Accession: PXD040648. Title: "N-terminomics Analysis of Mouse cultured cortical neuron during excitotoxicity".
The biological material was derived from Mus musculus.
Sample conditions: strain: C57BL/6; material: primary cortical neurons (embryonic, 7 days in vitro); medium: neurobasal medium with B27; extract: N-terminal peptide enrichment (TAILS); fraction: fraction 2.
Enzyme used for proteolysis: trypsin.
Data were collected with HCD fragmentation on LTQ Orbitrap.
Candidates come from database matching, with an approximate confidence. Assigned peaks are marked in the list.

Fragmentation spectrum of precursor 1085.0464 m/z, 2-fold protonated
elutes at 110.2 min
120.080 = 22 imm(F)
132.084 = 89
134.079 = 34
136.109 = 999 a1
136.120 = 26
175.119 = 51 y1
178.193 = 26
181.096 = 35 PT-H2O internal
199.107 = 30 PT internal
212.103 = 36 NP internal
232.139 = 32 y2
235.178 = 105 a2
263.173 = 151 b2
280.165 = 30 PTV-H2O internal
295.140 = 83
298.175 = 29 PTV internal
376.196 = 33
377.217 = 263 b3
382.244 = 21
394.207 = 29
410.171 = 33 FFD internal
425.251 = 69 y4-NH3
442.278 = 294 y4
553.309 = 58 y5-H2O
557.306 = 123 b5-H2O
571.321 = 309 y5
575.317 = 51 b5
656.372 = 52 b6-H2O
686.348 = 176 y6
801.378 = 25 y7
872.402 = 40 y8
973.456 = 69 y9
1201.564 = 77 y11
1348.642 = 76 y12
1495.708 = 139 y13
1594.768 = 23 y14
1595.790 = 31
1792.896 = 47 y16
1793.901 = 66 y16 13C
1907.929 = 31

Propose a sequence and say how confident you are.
{"[+32.0564]-MVNPTVFFDITADDEPLGR": "fairly confident"}

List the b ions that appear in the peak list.
b2, b3 and b5.

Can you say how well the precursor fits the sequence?
By calculation the m/z is 1085.0454, which means an error of +1.0 ppm.

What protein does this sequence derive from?
Peptidyl-prolyl cis-trans isomerase A (Ppia, P17742), residues 1 to 19.

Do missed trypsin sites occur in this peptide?
None.